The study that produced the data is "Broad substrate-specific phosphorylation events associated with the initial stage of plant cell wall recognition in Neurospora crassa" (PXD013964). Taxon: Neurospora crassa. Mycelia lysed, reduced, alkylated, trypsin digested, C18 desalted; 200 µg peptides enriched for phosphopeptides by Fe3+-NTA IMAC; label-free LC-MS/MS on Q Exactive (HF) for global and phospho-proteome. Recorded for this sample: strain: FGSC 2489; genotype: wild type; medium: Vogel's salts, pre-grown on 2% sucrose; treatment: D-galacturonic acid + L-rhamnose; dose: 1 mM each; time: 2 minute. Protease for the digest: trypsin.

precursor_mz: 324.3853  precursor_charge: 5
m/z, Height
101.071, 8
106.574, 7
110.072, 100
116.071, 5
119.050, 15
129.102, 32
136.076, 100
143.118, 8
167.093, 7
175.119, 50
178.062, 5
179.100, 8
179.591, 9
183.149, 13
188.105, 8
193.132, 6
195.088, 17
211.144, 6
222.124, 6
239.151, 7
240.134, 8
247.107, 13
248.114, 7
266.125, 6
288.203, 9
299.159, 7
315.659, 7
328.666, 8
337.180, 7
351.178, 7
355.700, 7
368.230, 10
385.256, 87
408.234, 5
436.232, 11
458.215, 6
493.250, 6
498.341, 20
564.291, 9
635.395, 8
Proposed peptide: KQYAGHGLQHLPLR
Conf.: high
Modifications: none
Molecular formula: C73H116N24O18
Mass error: +0.1 ppm
Intensity explained: 71%
Bond coverage: 5 of 13
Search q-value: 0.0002
Source protein: Bifunctional purine biosynthesis protein (ad-5, Q7SDI1)
Species: Neurospora crassa
Precursor neutral mass: 1616.890 Da
Order not fixed by the main ion series: K1-Q9
Fragment ions: 101.071 is immonium Q | 110.072 is immonium H | 136.076 is immonium Y | 167.093 is internal GH-28 | 175.119 is y1 | 183.149 is internal LP-28 | 193.132 is y3^2 | 195.088 is internal GH | 211.144 is internal LP | 239.151 is b2-18 | 240.134 is b2-17 | 266.125 is internal QH | 288.203 is y2 | 368.230 is y3-17 | 385.256 is y3 | 436.232 is internal HGLQ | 498.341 is y4 | 635.395 is y5